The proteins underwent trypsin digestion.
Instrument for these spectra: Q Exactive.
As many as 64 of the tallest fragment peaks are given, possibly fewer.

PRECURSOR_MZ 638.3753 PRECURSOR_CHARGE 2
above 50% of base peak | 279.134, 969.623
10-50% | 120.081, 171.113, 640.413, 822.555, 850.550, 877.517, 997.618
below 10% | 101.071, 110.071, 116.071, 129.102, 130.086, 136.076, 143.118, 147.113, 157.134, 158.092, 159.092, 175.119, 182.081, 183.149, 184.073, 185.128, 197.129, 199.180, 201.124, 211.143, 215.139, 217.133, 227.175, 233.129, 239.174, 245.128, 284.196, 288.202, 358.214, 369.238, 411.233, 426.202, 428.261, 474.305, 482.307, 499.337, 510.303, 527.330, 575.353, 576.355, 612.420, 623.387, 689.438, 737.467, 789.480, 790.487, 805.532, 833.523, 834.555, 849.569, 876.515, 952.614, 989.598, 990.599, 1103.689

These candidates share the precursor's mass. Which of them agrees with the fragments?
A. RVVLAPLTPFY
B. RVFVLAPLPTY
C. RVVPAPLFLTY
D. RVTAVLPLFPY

D fits best. Matched b and y ions by option: 4 for A, 1 for B, 1 for C and 10 for D.

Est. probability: 0.99
Ions assigned: [(120.08, "immonium F"), (136.08, "immonium Y"), (143.12, "internal-AV-CO"), (171.11, "internal-AV"), (182.08, "y1"), (183.15, "internal-LP-CO"), (201.12, "internal-VT"), (211.14, "internal-LP"), (217.13, "internal-FP-CO"), (245.13, "internal-FP"), (279.13, "y2"), (284.20, "internal-AVL"), (358.21, "internal-PLF"), (369.24, "b7++"), (411.23, "b4-NH3"), (426.20, "y3"), (428.26, "b4"), (499.34, "a5"), (510.30, "b5-NH3"), (527.33, "b5"), (612.42, "a6"), (623.39, "b6-NH3"), (640.41, "b6"), (737.47, "b7"), (822.56, "a8"), (833.52, "b8-NH3"), (850.55, "b8"), (969.62, "a9"), (997.62, "b9")]